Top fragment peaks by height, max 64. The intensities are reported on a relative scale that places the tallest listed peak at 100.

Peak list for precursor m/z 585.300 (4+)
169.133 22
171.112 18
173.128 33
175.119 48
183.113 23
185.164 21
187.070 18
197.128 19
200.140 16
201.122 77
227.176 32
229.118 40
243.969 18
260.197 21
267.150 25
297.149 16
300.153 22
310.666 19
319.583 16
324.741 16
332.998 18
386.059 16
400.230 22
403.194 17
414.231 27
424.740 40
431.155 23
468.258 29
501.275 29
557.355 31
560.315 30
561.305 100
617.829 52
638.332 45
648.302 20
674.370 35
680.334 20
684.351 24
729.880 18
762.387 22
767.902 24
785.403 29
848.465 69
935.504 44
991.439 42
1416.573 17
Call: KGVEFPM(ox)ADLDALSPIHTPQR
Confidence in the match: 99%
Competing matches: nothing close
Mods: oxidation on M7
Elemental formula: C103H164N28O32S
Calculated monoisotopic mass: 2337.1787 Da
Protein match: Target of myb1 like 2 membrane trafficking protein (TOM1L2, A0A3Q1N3D0)
Position in protein: 147-167
Residues the ladder does not order: K1-E4, P6-M7, A8-D9, A12-L13, P15-I16, P19-Q20
Assigned peaks: [(175.119, "y1"), (400.230, "y3"), (501.275, "y4"), (638.332, "y5"), (848.465, "y7"), (424.740, "y7^2+"), (935.504, "y8"), (468.258, "y8^2+"), (560.315, "y10^2+"), (617.829, "y11^2+"), (674.370, "y12^2+"), (414.231, "b4"), (561.305, "b5"), (403.194, "b7^2+"), (991.439, "b9"), (310.666, "y5-H2O^2+"), (173.128, "LS-CO internal"), (183.113, "LS-H2O internal"), (187.070, "AD internal"), (201.122, "LS internal"), (229.118, "VE internal"), (300.153, "ADL internal"), (431.155, "PM(ox)AD internal")]

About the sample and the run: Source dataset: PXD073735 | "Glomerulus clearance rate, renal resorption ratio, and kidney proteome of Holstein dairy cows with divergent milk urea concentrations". Sample origin: Bos taurus. Experimental condition: strain: German Holstein; material: kidney cortex and medulla; medium: total mixed ration, 15% crude protein. Peptides were generated by digestion with trypsin. Run on Q Exactive HF.